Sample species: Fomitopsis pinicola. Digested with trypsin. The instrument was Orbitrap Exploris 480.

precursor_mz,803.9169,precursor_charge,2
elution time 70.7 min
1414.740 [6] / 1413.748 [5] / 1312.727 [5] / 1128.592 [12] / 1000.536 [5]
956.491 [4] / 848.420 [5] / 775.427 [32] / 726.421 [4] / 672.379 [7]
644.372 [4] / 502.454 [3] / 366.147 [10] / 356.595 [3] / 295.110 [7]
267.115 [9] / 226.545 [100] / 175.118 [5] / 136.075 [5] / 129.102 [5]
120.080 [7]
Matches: {"MYAIQENEVLQLR": "90%"}
Precursor error: +0.5 ppm | Explained intensity: 24% | Source protein: BAR-domain-containing protein (FOMPIDRAFT_101569, S8FBZ1) | Observed mass: 1605.819 Da
Matched peaks: y9 at 1128.592; b3 at 366.147; a2 at 267.115; b2 at 295.110; y11 at 1312.727; y8 at 1000.536; y1 at 175.118; Imm-Y at 136.075